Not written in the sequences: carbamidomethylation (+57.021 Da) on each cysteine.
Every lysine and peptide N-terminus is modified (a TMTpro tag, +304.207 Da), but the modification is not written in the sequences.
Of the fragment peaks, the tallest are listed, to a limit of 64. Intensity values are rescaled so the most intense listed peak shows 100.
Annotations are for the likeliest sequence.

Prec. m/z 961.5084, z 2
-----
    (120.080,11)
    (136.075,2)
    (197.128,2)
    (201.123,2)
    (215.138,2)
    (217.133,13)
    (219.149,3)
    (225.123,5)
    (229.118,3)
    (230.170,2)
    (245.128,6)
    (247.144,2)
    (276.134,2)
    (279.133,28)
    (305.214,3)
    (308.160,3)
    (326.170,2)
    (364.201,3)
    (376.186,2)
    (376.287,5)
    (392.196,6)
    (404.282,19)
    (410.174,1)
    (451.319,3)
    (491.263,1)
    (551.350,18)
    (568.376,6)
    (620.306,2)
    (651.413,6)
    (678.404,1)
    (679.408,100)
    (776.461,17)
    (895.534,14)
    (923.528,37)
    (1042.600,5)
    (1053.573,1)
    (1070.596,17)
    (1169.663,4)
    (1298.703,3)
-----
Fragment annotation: {"120.080": "imm F", "136.075": "imm Y", "197.128": "int. LT-H2O", "201.123": "int. VE-CO", "215.138": "int. LT", "217.133": "int. PF-CO", "219.149": "int. FV-CO", "229.118": "int. VE", "245.128": "int. PF", "247.144": "int. FV", "276.134": "int. FQ", "279.133": "y_2", "305.214": "intact tag", "376.186": "int. FVE", "376.287": "a_1", "392.196": "int. PFF", "404.282": "b_1", "410.174": "y_3", "491.263": "int. PFFV", "551.350": "b_2", "620.306": "int. PFFVE", "651.413": "a_3", "679.408": "b_3", "776.461": "b_4", "895.534": "a_5", "923.528": "b_5", "1042.600": "a_6", "1053.573": "b_6-NH3", "1070.596": "b_6", "1169.663": "b_7", "1298.703": "b_8"}
Proposed peptide: VFQPFFVELTMPY (99%)
Calculated monoisotopic mass: 1921.0020 Da; Taxon: Bos taurus; Peptide ends: one end was not made by the enzyme; Residues the ladder does not order: L9-T10, P12-Y13

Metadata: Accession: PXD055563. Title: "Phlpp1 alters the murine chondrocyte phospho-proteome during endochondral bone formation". Sample origin: Mus musculus. Recorded for this sample: material: chondrocytes; extract: total protein (unenriched); fraction: 10. Proteins were subjected to digestion with trypsin. Recorded on Orbitrap Fusion Lumos.